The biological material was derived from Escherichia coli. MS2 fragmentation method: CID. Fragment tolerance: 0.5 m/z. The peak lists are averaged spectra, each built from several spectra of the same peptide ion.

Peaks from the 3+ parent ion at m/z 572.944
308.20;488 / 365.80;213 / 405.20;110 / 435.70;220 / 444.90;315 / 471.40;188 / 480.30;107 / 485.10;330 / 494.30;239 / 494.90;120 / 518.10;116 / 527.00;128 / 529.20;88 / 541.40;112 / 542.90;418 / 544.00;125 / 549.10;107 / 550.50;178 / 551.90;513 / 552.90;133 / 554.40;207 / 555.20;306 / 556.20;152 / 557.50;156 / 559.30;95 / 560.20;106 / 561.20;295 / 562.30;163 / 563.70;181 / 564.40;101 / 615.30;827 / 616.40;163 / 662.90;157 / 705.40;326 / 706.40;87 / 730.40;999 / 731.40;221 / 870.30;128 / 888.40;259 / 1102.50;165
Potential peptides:
1. [Acetyl]-SERFPNDVDPIETR - 90%
Modifications: acetylation on the N-terminus; Elemental formula: C73H113N21O27; Taxon: Escherichia coli; Order taken from the database: S1-D7, P10-I11, E12-R14
Peaks accounted for:
308.20;488 y5^2+ / 365.80;213 y6^2+ / 405.20;110 y3 / 435.70;220 b7-18^2+ / 444.90;315 b7^2+ / 471.40;188 ? / 480.30;107 ? / 485.10;330 ? / 494.30;239 b8^2+ / 494.90;120 ? / 518.10;116 ? / 527.00;128 ? / 529.20;88 ? / 541.40;112 ? / 542.90;418 b9-18^2+ / 544.00;125 ? / 549.10;107 ? / 550.50;178 ? / 551.90;513 b9^2+ / 552.90;133 ? / 554.40;207 ? / 555.20;306 ? / 556.20;152 ? / 557.50;156 ? / 559.30;95 ? / 560.20;106 ? / 561.20;295 ? / 562.30;163 ? / 563.70;181 ? / 564.40;101 ? / 615.30;827 y5 / 616.40;163 y5 isotope / 662.90;157 ? / 705.40;326 ? / 706.40;87 ? / 730.40;999 y6 / 731.40;221 y6 isotope / 870.30;128 ? / 888.40;259 b7 / 1102.50;165 b9